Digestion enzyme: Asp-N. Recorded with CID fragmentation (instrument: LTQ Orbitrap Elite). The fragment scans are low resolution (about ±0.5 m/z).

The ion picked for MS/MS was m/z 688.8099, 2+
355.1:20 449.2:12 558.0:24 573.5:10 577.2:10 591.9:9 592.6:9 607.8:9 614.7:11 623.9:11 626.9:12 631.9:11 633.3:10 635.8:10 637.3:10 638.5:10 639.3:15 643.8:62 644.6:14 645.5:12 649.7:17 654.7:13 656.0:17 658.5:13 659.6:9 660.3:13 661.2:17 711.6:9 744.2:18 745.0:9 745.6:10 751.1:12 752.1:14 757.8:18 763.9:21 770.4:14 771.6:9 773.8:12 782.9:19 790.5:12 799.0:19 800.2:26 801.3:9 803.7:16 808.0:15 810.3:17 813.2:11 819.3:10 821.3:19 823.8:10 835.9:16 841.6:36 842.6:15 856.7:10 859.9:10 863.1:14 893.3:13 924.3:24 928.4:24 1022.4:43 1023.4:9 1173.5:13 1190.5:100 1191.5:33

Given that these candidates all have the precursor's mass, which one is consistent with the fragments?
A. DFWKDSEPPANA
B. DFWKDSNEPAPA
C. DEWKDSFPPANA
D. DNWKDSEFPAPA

B
For the b and y ions, the match counts are 7 for A, 10 for B, 2 for C and 5 for D.

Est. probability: 0.99
Fragment matches: y4 = 355.1 | b3 = 449.2 | b4 = 577.2 | b7 = 893.3 | y9 = 928.4 | b8 = 1022.4 | b8 iso1 = 1023.4 | b10-NH3 = 1173.5 | b10 = 1190.5 | b10 iso1 = 1191.5